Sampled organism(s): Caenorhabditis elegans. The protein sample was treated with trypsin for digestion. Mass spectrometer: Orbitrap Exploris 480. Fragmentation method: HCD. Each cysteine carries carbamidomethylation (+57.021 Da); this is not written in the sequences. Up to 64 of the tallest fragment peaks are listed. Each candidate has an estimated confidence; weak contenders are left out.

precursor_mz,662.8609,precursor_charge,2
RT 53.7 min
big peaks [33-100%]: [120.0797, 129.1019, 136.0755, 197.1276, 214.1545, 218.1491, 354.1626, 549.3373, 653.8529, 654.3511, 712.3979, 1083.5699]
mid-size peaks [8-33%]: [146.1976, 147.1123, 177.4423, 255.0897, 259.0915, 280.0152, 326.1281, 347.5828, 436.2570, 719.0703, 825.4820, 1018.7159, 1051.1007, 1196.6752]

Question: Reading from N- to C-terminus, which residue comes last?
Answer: Lysine, written K.

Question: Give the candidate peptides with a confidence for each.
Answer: QIEELYLAFAK
Assignment confidence: 0.99
Also possible: none found

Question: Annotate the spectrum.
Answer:
* 120.0797 = immonium F
* 129.1019 = y1-H2O+
* 136.0755 = immonium Y
* 147.1123 = y1+
* 214.1545 = a2+
* 218.1491 = y2+
* 259.0915 = internal-EE
* 354.1626 = b3-NH3+
* 436.2570 = y4+
* 549.3373 = y5+
* 653.8529 = precursor-H2O++
* 654.3511 = precursor-NH3++
* 712.3979 = y6+
* 825.4820 = y7+
* 1083.5699 = y9+

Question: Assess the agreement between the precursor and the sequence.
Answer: The calculated m/z is 662.8610, so the error is -0.2 ppm.

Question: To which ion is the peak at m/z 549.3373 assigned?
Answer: The m/z 549.3373 peak is y5+, meaning the last 5 residues (LAFAK), charge 1+.